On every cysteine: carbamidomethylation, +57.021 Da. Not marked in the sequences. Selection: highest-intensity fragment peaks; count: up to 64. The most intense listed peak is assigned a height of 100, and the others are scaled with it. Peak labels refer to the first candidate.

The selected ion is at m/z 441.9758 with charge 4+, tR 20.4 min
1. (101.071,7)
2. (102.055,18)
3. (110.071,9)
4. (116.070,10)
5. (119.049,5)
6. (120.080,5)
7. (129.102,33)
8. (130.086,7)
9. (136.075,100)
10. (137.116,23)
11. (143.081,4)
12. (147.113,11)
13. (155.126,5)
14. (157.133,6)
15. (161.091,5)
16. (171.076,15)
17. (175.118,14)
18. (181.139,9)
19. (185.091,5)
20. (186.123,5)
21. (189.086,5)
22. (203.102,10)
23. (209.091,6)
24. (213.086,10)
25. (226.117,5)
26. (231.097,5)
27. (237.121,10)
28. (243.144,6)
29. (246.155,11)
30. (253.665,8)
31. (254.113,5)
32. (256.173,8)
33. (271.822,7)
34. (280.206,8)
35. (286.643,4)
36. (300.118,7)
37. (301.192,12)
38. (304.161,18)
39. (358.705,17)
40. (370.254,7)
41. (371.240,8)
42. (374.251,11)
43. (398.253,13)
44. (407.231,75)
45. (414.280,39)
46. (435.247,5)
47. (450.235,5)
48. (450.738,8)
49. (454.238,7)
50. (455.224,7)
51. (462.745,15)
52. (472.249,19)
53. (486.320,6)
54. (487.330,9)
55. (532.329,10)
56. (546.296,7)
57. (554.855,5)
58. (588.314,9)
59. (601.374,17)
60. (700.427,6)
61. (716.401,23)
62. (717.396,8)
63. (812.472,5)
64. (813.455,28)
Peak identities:
Q immonium	101.071
E immonium	102.055
Y immonium	136.075
int. ST-CO	161.091
int. ST-H2O	171.076
y1	175.118
int. PN[Deamidated]-CO	185.091
int. ST	189.086
int. TE-CO	203.102
int. PN[Deamidated]	213.086
b2-NH3	226.117
int. TE	231.097
b2	243.144
y2	246.155
y7³⁺	271.822
y5²⁺	301.192
y6²⁺	358.705
y3	374.251
y7²⁺	407.231
b4-H2O	454.238
b4-NH3	455.224
y8-H2O²⁺	462.745
b4	472.249
y4	487.330
y5	601.374
y6	716.401
y7	813.455
Assignment: NKQTYSTEPN[Deamidated]NLKAR 98%
Mods: deamidation on N10 | Elemental formula: C74H121N23O27 | Precursor mass error: -3.5 ppm | Share of listed intensity explained: 57% | Backbone bonds with an ion: 9 of 14 | Protein match: Large ribosomal subunit protein eL28 (RPL28, P46779) | Residues: 21-35 | Taxon: Homo sapiens | Order not fixed by the main ion series: N1-K2, Q3-T4, Y5-E8

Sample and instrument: Taxon: Homo sapiens. Experimental condition: material: cell lysate; method: SILAC, Q Exactive; silac pair: MCF-10A vs MCF-7. Digested with trypsin. Method used for fragmentation: HCD.